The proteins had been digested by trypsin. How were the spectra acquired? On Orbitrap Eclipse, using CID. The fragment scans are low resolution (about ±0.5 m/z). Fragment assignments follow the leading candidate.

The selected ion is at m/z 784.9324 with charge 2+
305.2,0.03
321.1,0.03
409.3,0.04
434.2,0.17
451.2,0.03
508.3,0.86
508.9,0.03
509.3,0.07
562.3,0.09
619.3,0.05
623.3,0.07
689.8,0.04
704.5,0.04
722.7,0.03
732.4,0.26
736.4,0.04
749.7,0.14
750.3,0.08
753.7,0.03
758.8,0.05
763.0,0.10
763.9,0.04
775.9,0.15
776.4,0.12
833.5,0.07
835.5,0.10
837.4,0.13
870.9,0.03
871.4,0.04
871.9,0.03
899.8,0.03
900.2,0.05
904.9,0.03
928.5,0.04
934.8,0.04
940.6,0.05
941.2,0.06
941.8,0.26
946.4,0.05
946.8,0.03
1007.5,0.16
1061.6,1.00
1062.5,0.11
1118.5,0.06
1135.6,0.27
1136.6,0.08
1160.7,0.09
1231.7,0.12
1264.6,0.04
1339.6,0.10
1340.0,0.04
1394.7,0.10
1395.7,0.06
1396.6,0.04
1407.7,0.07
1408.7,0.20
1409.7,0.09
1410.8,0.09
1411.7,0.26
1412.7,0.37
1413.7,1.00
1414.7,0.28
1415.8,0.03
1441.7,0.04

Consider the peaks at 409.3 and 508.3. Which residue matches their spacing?
Spacing 99.0 -> valine (V), residue mass 99.1.

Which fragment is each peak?
y(2)-NH3 321.1
y(3) 409.3
b(1) 434.2
y(4) 508.3
b(2) 562.3
b(3) 619.3
y(5) 623.3
a(4) 704.5
b(4) 732.4
y(6) 736.4
parent-H2O 2+ 775.9
b(5) 833.5
y(7) 837.4
b(6)-H2O 928.5
b(6) 946.4
y(9) 1007.5
b(7) 1061.6
b(7) isotope 1062.5
y(10)-NH3 1118.5
y(10) 1135.6
y(10) isotope 1136.6
b(8) 1160.7
b(9) 1231.7
b(10) 1394.7
b(10) isotope 1395.7

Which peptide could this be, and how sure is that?
#1 [+304.2071]-EQGITIDVAYR (prob. 99%)